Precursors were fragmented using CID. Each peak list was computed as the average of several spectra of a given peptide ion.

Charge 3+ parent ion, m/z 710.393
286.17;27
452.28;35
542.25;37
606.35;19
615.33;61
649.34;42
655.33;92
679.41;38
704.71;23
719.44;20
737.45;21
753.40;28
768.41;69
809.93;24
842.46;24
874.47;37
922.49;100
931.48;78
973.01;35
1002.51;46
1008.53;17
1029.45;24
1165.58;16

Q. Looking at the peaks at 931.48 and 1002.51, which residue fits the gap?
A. A difference of 71.03 is observed; it matches alanine (A), residue mass 71.04.

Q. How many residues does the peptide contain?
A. A total of 18 residues.

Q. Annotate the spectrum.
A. 542.25 [y4] | 655.33 [y5 +L] | 768.41 [y6 +L] | 931.48 [y7 +Y] | 1002.51 [y8 +A] | 1165.58 [y9 +Y] | 753.40 [y12 2+ +ILN] | 809.93 [y13 2+ +I] | 922.49 [y15 2+ +PQ] | 615.33 [y15 3+] | 973.01 [y16 2+ +T] | 1008.53 [y17 2+ +A] | 286.17 [b3 +IAT] | 737.45 [b7] | 606.35 [b6-H2O] | 719.44 [b7-H2O] | 704.71 [precursor-NH3 3+] | 452.28 [internal-PQII] | 679.41 [internal-PQIILN]

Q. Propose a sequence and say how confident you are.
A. IATPQIILNYAYLLEEHK
Estimated confidence: confident, 99%
Other possibilities: none